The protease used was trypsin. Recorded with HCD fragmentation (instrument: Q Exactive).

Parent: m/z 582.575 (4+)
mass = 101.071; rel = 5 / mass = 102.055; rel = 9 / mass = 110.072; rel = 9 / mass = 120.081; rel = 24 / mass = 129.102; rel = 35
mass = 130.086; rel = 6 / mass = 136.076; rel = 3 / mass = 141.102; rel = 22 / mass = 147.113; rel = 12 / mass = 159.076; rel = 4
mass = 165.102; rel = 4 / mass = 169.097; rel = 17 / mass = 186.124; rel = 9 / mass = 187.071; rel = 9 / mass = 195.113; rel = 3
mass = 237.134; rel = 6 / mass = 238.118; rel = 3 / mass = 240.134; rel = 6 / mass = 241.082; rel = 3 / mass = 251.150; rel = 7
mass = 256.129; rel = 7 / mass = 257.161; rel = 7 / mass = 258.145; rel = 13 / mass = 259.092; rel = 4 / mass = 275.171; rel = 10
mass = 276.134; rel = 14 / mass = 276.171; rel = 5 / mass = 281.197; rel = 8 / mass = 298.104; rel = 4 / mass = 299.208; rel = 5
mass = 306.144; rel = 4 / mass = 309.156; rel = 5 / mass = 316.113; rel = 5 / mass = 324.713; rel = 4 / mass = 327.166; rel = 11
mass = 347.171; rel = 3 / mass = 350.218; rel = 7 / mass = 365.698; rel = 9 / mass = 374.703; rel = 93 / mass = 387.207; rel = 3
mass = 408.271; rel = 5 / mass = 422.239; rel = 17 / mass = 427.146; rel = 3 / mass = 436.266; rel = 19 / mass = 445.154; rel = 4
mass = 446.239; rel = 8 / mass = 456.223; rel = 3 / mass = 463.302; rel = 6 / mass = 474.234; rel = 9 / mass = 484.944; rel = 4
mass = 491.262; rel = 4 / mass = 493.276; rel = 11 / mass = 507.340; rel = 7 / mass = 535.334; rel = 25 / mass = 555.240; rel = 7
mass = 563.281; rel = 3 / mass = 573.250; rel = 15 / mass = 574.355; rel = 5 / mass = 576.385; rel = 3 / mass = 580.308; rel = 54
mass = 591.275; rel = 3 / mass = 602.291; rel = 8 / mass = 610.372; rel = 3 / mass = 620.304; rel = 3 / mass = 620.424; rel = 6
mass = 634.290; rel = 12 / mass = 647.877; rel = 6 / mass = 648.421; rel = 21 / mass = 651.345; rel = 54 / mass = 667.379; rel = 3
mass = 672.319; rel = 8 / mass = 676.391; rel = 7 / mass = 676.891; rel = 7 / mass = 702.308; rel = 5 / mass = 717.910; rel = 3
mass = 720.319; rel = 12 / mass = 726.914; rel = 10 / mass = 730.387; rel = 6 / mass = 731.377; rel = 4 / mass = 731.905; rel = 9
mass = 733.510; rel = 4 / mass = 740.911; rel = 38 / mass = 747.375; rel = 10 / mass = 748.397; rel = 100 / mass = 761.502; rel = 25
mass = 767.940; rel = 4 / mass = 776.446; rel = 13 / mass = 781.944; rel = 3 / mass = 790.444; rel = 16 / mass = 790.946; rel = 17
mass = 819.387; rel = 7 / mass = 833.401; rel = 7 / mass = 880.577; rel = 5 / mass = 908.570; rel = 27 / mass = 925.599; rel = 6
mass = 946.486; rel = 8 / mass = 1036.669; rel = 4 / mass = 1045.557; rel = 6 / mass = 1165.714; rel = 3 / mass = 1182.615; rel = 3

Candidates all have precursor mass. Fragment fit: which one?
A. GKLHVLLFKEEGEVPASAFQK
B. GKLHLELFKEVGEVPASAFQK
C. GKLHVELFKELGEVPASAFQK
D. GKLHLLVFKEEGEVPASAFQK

A, that is, GKLHVLLFKEEGEVPASAFQK. Compare the matched b and y ions: 22 for A, 15 for B, 16 for C and 19 for D.

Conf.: 99%
Peak annotations: 147.113 (y1), 275.171 (y2), 422.239 (y3), 493.276 (y4), 580.308 (y5), 651.345 (y6), 748.397 (y7), 374.703 (y7(2+)), 186.124 (b2), 299.208 (b3), 436.266 (b4), 535.334 (b5), 648.421 (b6), 324.713 (b6(2+)), 761.502 (b7), 908.570 (b8), 1036.669 (b9), 1165.714 (b10), 647.877 (b11(2+)), 676.391 (b12(2+)), 740.911 (b13(2+)), 790.444 (b14(2+)), 129.102 (y1-18), 130.086 (y1-17), 257.161 (y2-18), 258.145 (y2-17), 563.281 (y5-17), 730.387 (y7-18), 731.377 (y7-17), 365.698 (y7-18(2+)), 169.097 (b2-17), 281.197 (b3-18), 141.102 (b3-18(2+)), 574.355 (b10-18(2+)), 667.379 (b12-18(2+)), 731.905 (b13-18(2+)), 408.271 (a4), 507.340 (a5), 620.424 (a6), 733.510 (a7), 880.577 (a8), 159.076 (int. AS), 187.071 (int. EG), 237.134 (int. HV), 238.118 (int. PAS-18), 241.082 (int. EE-18), 251.150 (int. LH), 256.129 (int. PAS), 259.092 (int. EE), 276.134 (int. FQ), 276.171 (int. FK), 298.104 (int. EEG-18), 306.144 (int. SAF), 316.113 (int. EEG), 327.166 (int. PASA), 347.171 (int. AFQ), 350.218 (int. LHV), 445.154 (int. EEGE), 463.302 (int. LHVL), 474.234 (int. PASAF), 602.291 (int. PASAFQ), 101.071 (imm(Q)), 102.055 (imm(E)), 110.072 (imm(H)), 120.081 (imm(F)), 676.891 (b12(2+) 13C), 790.946 (b14(2+) 13C)